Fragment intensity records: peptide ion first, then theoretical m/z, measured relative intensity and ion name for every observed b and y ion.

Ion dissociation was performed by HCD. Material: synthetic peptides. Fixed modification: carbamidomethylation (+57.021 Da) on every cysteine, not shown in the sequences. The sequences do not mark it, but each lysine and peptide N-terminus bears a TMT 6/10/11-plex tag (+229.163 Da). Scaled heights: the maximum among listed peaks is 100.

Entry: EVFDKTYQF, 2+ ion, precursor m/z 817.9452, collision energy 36
> 1276.68 Th / 14 y(8)
> 1177.61 Th / 24 y(7)
> 1030.54 Th / 19 y(6)
> 915.51 Th / 45 y(5)
> 735.41 Th / 32 b(8)++
> 720.38 Th / 100 b(4)
> 671.38 Th / 32 b(7)++
> 605.35 Th / 21 b(3)
> 589.84 Th / 26 b(6)++
> 539.32 Th / 15 b(5)++
> 458.28 Th / 43 b(2)
> 359.21 Th / 70 b(1)

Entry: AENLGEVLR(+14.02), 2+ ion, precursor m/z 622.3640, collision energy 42
> 1055.59 Th / 2 b(8)
> 943.52 Th / 13 y(8)
> 942.51 Th / 12 b(7)
> 843.44 Th / 52 b(6)
> 814.48 Th / 9 y(7)
> 714.40 Th / 25 b(5)
> 700.44 Th / 5 y(6)
> 657.38 Th / 16 b(4)
> 587.35 Th / 9 y(5)
> 544.29 Th / 35 b(3)
> 530.33 Th / 2 y(4)
> 472.26 Th / 1 y(8)++
> 430.25 Th / 22 b(2)
> 401.29 Th / 15 y(3)
> 302.22 Th / 8 y(2)
> 301.21 Th / 21 b(1)
> 189.13 Th / 100 y(1)

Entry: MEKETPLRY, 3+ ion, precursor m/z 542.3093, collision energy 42
> 778.41 Th / 8 y(6)
> 649.37 Th / 28 y(5)
> 644.37 Th / 32 b(7)++
> 632.86 Th / 10 y(8)++
> 568.34 Th / 9 y(7)++
> 548.32 Th / 30 y(4)
> 539.30 Th / 100 b(5)++
> 490.25 Th / 23 b(2)
> 488.78 Th / 98 b(4)++
> 424.26 Th / 41 b(3)++
> 361.21 Th / 19 b(1)
> 338.18 Th / 9 y(2)
> 182.08 Th / 16 y(1)

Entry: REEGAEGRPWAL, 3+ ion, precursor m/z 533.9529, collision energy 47
> 1085.54 Th / 7 y(10)
> 958.48 Th / 43 b(7)
> 956.49 Th / 15 y(9)
> 901.46 Th / 12 b(6)
> 899.47 Th / 10 y(8)
> 828.44 Th / 20 y(7)
> 772.42 Th / 13 b(5)
> 701.38 Th / 17 b(4)
> 699.39 Th / 45 y(6)
> 607.79 Th / 5 y(11)++
> 557.79 Th / 5 b(8)++
> 515.31 Th / 7 b(2)
> 486.27 Th / 25 y(4)
> 479.74 Th / 98 b(7)++
> 451.23 Th / 100 b(6)++
> 389.22 Th / 10 y(3)
> 386.71 Th / 50 b(5)++
> 386.27 Th / 22 b(1)
> 351.19 Th / 35 b(4)++
> 322.68 Th / 62 b(3)++
> 258.16 Th / 33 b(2)++
> 203.14 Th / 40 y(2)
> 193.64 Th / 77 b(1)++
> 132.10 Th / 100 y(1)

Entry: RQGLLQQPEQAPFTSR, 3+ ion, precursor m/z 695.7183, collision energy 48
> 1053.64 Th / 6 b(7)
> 1032.51 Th / 23 y(9)
> 935.46 Th / 11 y(8)
> 925.58 Th / 24 b(6)
> 806.42 Th / 18 y(7)
> 797.52 Th / 31 b(5)
> 704.40 Th / 4 b(10)++
> 684.44 Th / 40 b(4)
> 678.36 Th / 28 y(6)
> 607.32 Th / 70 y(5)
> 575.85 Th / 4 b(8)++
> 571.35 Th / 24 b(3)
> 527.32 Th / 36 b(7)++
> 514.33 Th / 11 b(2)
> 510.27 Th / 22 y(4)
> 463.29 Th / 66 b(6)++
> 399.26 Th / 40 b(5)++
> 386.27 Th / 54 b(1)
> 363.20 Th / 25 y(3)
> 342.72 Th / 58 b(4)++
> 304.16 Th / 7 y(5)++
> 286.18 Th / 57 b(3)++
> 262.15 Th / 33 y(2)
> 257.67 Th / 10 b(2)++
> 193.64 Th / 10 b(1)++
> 175.12 Th / 100 y(1)